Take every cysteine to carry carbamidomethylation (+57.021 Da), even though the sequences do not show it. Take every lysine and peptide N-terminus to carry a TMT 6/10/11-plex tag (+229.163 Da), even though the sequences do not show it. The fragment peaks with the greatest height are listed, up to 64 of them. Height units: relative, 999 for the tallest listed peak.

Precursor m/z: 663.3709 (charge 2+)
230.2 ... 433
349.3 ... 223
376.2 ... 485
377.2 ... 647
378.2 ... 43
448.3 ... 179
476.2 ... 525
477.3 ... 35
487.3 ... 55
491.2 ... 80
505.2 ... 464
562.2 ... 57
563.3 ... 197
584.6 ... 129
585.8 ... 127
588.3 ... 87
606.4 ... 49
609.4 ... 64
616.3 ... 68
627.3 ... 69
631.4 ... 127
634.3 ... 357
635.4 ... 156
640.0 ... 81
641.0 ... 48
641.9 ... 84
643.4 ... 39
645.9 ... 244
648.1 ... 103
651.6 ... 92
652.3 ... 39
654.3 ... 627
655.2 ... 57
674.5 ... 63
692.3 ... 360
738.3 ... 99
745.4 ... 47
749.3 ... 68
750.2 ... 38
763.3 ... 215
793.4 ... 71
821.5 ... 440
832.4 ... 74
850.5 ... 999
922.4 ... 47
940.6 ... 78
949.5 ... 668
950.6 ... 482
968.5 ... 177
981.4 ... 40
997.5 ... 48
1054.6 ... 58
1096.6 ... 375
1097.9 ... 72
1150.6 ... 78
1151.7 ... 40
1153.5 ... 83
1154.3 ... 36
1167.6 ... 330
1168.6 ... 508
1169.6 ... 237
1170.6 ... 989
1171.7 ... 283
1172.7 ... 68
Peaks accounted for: y1 at 376.2 | y2 at 505.2 | y3 at 634.3 | y4 at 763.3 | y5 at 850.5 | y6 at 949.5 | b1 at 377.2 | b2 at 476.2 | b3 at 563.3 | b4 at 692.3 | b5 at 821.5 | y2-H2O at 487.3 | y3-H2O at 616.3 | y4-H2O at 745.4 | y5-H2O at 832.4 | b4-H2O at 674.5 | a1 at 349.3 | a2 at 448.3 | a5 at 793.4 | a6 at 922.4 | prec-H2O(2+) at 654.3 | b1 iso1 at 378.2 | b2 iso1 at 477.3 | y3 iso1 at 635.4 | y6 iso1 at 950.6
Plausible peptides:
* FVSEEEK, 0.99
Theoretical neutral mass: 1324.7280 Da
Cleavages seen: 6 of 6
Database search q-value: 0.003
Protein match: Complement factor B (CFB, P00751)
Peptide ends: one end was not made by the enzyme
Order taken from the database: none

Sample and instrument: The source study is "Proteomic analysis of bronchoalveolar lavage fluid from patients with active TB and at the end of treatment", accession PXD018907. The sample was prepared from Homo sapiens. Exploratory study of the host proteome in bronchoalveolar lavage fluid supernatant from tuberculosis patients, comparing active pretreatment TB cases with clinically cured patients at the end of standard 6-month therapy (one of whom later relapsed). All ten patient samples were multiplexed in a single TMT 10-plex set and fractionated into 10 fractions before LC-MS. Experimental condition: material: bronchoalveolar lavage fluid supernatant; mixed groups: active TB pretreatment and end of treatment in one TMT set; extract: albumin and IgG depleted, C18 StageTip fractionated peptides; fraction: fraction 3. Digestion of the proteins employed trypsin. The instrument was Orbitrap Fusion Lumos, and the fragmentation method was CID. Fragment m/z values are accurate only to about 0.5.